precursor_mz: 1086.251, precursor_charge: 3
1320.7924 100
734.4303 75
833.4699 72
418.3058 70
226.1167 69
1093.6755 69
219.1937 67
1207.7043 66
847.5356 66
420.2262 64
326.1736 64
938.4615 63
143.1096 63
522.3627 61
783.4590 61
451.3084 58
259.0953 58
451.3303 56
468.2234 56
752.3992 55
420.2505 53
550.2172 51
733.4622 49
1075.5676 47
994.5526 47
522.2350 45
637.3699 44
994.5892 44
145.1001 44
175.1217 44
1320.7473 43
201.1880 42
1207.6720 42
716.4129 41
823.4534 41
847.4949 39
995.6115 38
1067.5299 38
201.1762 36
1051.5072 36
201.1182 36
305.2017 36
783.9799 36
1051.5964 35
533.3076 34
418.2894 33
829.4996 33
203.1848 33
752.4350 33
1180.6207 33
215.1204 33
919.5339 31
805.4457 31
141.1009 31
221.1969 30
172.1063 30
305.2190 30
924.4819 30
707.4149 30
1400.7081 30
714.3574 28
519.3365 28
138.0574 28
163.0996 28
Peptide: (+304.21)-ITGASLFVNLPQNQAFSLIDAN(+0.98)DAK(+304.21) [99%]
Matched intensity: 34% | Bonds covered: 15 of 24 | Order not fixed by the main ion series: G3-S5, P11-L18
What each peak is: 418.2894 b1, 451.3084 y1, 468.2234 int. PQNQ, 519.3365 b2, 522.3627 y2, 637.3699 y3, 716.4129 b5-18, 734.4303 b5, 752.3992 y4, 805.4457 y5-18, 823.4534 y5, 829.4996 b6-18, 847.5356 b6, 938.4615 y6, 994.5892 b7, 1051.5964 y7, 1093.6755 b8, 1207.7043 b9, 1320.7924 b10

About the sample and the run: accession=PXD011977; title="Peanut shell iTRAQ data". Source species: Arachis hypogaea. The proteins underwent trypsin digestion. Recorded on TripleTOF 5600.